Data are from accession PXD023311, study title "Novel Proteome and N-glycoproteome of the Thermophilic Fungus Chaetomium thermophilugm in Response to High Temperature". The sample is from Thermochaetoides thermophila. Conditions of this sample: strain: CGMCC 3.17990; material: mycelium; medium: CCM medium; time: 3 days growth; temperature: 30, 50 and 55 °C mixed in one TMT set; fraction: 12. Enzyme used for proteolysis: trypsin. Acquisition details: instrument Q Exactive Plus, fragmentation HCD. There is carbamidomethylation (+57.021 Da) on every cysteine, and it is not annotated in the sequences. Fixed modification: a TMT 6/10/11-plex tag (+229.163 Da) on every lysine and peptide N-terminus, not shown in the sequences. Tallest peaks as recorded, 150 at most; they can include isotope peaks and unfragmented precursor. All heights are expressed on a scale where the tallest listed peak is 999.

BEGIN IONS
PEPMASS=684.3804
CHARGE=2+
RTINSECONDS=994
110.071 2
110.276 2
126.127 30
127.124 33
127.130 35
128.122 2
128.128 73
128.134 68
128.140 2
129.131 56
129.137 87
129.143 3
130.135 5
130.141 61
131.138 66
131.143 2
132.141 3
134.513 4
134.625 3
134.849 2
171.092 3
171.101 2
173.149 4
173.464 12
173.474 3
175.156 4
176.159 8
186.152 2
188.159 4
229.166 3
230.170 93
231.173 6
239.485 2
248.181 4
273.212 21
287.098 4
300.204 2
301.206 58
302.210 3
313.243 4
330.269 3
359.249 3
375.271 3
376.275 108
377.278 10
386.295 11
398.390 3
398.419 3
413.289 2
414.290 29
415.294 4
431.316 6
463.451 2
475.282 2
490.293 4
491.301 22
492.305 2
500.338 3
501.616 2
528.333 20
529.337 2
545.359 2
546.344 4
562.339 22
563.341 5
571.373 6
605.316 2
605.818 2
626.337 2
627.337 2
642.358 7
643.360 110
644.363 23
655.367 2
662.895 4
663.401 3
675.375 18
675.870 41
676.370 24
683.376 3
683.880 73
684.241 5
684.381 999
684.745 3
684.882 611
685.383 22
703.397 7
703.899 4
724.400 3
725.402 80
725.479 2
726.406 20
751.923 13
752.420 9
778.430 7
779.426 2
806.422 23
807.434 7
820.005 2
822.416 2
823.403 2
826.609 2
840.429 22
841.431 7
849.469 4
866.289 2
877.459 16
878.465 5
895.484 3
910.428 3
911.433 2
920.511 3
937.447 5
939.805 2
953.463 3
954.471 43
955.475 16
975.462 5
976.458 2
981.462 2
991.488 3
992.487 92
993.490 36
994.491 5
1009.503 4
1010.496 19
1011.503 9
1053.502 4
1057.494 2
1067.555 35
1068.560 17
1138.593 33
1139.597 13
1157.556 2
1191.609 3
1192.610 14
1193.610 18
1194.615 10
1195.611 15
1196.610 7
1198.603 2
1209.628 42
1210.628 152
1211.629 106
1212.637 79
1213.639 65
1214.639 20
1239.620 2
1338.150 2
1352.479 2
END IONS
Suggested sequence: ALNDYADK
Assignment confidence: near certain
Molecular formula: C55[13C]8H100N12[15N]2O19
Calculated mass: 1366.7498 Da
Precursor error: -2.6 ppm
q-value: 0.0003
Source protein: Iron-sulfur cluster biogenesis chaperone, mitochondrial (CTHT_0033740, G0S5V3)
Observed mass: 1366.746 Da
Ions assigned: 126.127 (reporter); 127.124 (reporter); 127.130 (reporter); 128.122 (reporter); 128.128 (reporter); 128.134 (reporter); 128.140 (reporter); 129.131 (reporter); 129.137 (reporter); 129.143 (reporter); 130.135 (reporter); 130.141 (reporter); 131.138 (reporter); 131.143 (reporter); 132.141 (reporter 13C); 230.170 (intact tag); 231.173 (intact tag 13C); 273.212 (a1); 301.206 (b1); 302.210 (b1 13C); 359.249 (y1-NH3); 376.275 (y1); 377.278 (y1 13C); 386.295 (a2); 414.290 (b2); 415.294 (b2 13C); 491.301 (y2); 492.305 (y2 13C); 500.338 (a3); 528.333 (b3); 529.337 (b3 13C); 562.339 (y3); 563.341 (y3 13C); 626.337 (b4-NH3); 627.337 (b4-NH3 13C); 643.360 (b4); 644.363 (b4 13C); 675.375 (p-H2O^2); 675.870 (p-NH3^2); 676.370 (p-NH3^2 13C); 684.381 (p^2); 684.882 (p^2 13C); 685.383 (p^2 13C2); 725.402 (y4); 726.406 (y4 13C); 778.430 (a5); 806.422 (b5); 822.416 (y5-H2O); 823.403 (y5-NH3); 840.429 (y5); 841.431 (y5 13C); 849.469 (a6); 877.459 (b6); 878.465 (b6 13C); 937.447 (y6-NH3); 954.471 (y6); 955.475 (y6 13C); 975.462 (b7-NH3); 976.458 (b7-NH3 13C); 992.487 (b7); 993.490 (b7 13C); 994.491 (b7 13C2); 1067.555 (y7); 1068.560 (y7 13C)